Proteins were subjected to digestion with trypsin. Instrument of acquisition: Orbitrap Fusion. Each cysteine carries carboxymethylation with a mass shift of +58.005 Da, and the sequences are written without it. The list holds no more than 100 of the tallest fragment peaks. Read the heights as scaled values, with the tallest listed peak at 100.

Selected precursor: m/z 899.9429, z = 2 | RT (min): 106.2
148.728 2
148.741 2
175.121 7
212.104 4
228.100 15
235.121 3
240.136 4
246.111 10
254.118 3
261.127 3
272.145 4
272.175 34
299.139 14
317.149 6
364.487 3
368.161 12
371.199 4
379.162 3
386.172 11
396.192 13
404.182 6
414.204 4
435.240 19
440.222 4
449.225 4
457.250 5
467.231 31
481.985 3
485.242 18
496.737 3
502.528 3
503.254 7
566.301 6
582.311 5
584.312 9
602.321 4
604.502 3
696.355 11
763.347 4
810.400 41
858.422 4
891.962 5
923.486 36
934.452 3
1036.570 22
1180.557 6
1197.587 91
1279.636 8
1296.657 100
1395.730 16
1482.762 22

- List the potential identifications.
  SGTASVVCLLNNFYPR [very strong, 99%]

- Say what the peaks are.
  175.121  y1
228.100  b3-H2O
246.111  b3
261.127  int YP
272.175  y2
299.139  b4-H2O
317.149  b4
386.172  b5-H2O
404.182  b5
435.240  y3
485.242  b6-H2O
503.254  b6
582.311  y4
584.312  b7-H2O
602.321  b7
696.355  y5
810.400  y6
923.486  y7
1036.570  y8
1180.557  y9-NH3
1197.587  y9
1279.636  y10-NH3
1296.657  y10
1395.730  y11
1482.762  y12

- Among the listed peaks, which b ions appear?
  b3, b4, b5, b6 and b7.